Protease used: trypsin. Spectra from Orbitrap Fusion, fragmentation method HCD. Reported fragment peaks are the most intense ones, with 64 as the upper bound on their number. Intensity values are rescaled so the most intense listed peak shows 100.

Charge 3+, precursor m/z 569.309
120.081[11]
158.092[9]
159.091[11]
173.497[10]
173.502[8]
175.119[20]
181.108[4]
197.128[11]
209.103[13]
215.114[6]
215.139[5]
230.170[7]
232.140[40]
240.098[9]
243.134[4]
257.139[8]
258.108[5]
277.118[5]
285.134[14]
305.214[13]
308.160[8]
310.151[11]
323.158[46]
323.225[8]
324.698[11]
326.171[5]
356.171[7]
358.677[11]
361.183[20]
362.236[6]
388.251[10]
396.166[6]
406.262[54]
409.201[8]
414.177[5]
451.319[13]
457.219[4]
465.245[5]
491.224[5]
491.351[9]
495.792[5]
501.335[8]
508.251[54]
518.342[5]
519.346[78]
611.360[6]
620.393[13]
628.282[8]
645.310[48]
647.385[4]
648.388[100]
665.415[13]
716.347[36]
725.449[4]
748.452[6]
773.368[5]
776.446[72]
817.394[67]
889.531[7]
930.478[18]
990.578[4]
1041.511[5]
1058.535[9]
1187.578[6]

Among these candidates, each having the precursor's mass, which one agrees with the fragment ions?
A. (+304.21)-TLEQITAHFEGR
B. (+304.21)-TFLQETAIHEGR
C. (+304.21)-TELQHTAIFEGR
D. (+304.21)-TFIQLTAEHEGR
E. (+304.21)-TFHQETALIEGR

Answer: A ((+304.21)-TLEQITAHFEGR). The b and y ions that match come to 19 for A, 4 for B, 9 for C, 4 for D and 4 for E.

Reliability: 99%
Peak labels: y1+ at 175.119, y2+ at 232.140, y3+ at 361.183, y4+ at 508.251, y5+ at 645.310, y5++ at 323.158, y6+ at 716.347, y6++ at 358.677, y7+ at 817.394, y7++ at 409.201, y8+ at 930.478, y9+ at 1058.535, y10+ at 1187.578, b1+ at 406.262, b2+ at 519.346, b3+ at 648.388, b4+ at 776.446, b5+ at 889.531, b6+ at 990.578, y1-NH3+ at 158.092, y2-NH3+ at 215.114, y4-NH3+ at 491.224, y5-NH3+ at 628.282, y9-NH3+ at 1041.511, b2-H2O+ at 501.335, a2+ at 491.351, a3+ at 620.393, a4+ at 748.452, internal AH-CO at 181.108, internal IT-H2O at 197.128, internal AH at 209.103, internal IT at 215.139, internal EQ-H2O at 240.098, internal LE at 243.134, internal HF-CO at 257.139, internal EQ at 258.108, internal FE at 277.118, internal HF at 285.134, internal TAH at 310.151, internal AHF at 356.171, internal HFE-H2O at 396.166, internal HFE at 414.177, internal TAHF at 457.219, immonium F at 120.081, tag ion at 305.214